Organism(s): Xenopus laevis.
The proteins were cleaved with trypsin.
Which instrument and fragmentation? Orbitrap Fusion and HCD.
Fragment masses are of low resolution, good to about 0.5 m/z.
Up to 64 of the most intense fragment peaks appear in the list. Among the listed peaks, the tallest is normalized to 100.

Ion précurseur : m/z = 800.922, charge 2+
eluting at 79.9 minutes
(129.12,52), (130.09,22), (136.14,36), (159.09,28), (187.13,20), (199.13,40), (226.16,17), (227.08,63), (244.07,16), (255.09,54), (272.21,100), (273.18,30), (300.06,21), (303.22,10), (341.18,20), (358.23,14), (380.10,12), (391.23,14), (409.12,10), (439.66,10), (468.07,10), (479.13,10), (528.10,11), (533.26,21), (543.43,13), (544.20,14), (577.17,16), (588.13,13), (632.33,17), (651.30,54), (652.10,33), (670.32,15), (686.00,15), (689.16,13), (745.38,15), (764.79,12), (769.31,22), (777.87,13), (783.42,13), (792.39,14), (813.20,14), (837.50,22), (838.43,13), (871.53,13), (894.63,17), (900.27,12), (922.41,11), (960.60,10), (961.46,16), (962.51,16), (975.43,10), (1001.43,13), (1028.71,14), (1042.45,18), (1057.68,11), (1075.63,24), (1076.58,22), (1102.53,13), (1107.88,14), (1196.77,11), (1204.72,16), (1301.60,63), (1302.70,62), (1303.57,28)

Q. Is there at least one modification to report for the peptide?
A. The answer is no.

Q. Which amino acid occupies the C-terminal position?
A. Lysine, i.e. K.

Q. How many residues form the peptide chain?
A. 13 residues.

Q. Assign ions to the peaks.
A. {"129.12": "y1-18", "272.21": "a2", "300.06": "b2", "533.26": "y4", "632.33": "y5", "651.30": "y11(2+)", "745.38": "y6", "961.46": "y8", "1075.63": "y9", "1204.72": "y10", "1301.60": "y11", "1302.70": "y11 13C"}

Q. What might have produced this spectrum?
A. WIPENSEIVWSIK
Confidence: secure, 99%
Other possibilities: nothing close

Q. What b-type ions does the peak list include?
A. b2.